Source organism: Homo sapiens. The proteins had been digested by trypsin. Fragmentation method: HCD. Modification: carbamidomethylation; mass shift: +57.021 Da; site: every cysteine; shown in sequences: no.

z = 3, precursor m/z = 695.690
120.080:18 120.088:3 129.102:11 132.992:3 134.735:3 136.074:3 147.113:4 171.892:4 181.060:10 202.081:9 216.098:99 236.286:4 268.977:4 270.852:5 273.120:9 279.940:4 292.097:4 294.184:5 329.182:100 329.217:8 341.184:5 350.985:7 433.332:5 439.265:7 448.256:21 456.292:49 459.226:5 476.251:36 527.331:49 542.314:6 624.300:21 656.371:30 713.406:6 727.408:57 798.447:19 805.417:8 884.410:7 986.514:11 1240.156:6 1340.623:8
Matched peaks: 120.080 immonium F | 216.098 b2 | 329.182 b3 | 439.265 y4-NH3 | 448.256 a4 | 456.292 y4 | 459.226 b4-NH3 | 476.251 b4 | 527.331 y5 | 624.300 PPTEAQ internal | 656.371 y6 | 727.408 y7 | 798.447 y8 | 805.417 y16²⁺
Suggested sequence: SQLFPPTEAQSTAAEAPLAR
ID confidence: highly likely
Elemental formula: C91H145N25O31; Calculated monoisotopic mass: 2084.0538 Da; Cleavages seen: 8 of 19; Organism: Homo sapiens